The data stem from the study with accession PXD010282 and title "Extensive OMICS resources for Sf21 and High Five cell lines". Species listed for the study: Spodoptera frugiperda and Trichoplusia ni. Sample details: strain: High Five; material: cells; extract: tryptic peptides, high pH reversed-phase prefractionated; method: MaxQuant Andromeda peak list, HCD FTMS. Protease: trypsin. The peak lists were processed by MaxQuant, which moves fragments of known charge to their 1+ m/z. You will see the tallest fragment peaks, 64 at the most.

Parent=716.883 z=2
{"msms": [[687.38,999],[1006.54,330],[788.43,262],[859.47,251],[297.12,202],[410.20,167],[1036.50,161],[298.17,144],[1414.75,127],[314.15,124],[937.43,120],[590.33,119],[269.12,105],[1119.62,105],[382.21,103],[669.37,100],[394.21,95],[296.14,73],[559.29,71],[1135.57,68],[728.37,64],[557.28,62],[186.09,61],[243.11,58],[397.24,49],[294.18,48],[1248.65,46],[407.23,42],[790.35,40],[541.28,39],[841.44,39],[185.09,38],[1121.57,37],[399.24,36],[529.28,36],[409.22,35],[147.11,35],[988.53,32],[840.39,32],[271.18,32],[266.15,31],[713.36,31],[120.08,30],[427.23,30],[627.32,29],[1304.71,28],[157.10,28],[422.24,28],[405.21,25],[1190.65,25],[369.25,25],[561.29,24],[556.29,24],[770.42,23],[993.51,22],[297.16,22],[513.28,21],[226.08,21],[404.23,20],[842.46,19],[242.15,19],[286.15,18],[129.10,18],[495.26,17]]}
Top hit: QGGALFATPPAQFK [99%]
Mods: none | Monoisotopic mass: 1431.7510 Da | Matched intensity: 71% | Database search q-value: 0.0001 | Taxon: Trichoplusia ni | Precursor neutral mass: 1431.751 Da
Fragment ions: imm(F) (120.08), y1-H2O (129.10), y1 (147.11), b2 (186.09), b3-NH3 (226.08), internal GAL (242.15), b3 (243.11), internal PPA (266.15), a4 (286.15), y2 (294.18), b4-H2O (296.14), b4-NH3 (297.12), internal PAQ (297.16), b4 (314.15), internal PPAQ (394.21), a5 (399.24), y3-NH3 (405.21), b5-H2O (409.22), b5-NH3 (410.20), y3 (422.24), b5 (427.23), y9-NH3++ (495.26), internal PPAQF (541.28), b6-H2O (556.29), b6-NH3 (557.28), y5 (590.33), b7-H2O (627.32), y6 (687.38), b8-H2O (728.37), y7-H2O (770.42), y7 (788.43), y8 (859.47), y9-H2O (988.53), b11-H2O (993.51), y9 (1006.54), y10 (1119.62), b12-H2O (1121.57), y11 (1190.65), y13 (1304.71)